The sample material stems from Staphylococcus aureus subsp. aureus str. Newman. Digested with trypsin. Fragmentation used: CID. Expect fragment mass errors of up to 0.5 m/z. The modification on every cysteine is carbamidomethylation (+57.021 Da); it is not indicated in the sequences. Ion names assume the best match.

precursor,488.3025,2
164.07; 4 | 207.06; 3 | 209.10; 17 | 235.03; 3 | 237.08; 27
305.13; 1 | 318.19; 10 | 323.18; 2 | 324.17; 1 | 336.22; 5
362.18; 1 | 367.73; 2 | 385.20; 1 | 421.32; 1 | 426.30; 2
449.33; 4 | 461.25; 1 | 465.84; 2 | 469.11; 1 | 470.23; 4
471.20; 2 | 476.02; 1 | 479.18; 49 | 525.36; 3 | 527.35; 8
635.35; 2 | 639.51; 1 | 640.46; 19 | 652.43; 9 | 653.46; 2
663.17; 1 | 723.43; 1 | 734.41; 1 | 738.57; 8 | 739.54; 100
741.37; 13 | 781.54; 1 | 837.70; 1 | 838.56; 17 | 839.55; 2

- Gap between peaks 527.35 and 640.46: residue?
  Here the gap is 113.11, a match for leucine or isoleucine (L/I) with its residue mass of 113.08.

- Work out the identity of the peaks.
  426.30: y4; 527.35: y5; 640.46: y6; 739.54: y7; 838.56: y8; 237.08: b2; 336.22: b3; 449.33: b4; 318.19: b3-H2O; 209.10: a2; 479.18: precursor-H2O²⁺; 839.55: y8 M+1

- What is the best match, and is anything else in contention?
  HVVITAVAR[Label:13C(6)15N(4)], probability 99%

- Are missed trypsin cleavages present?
  No, none.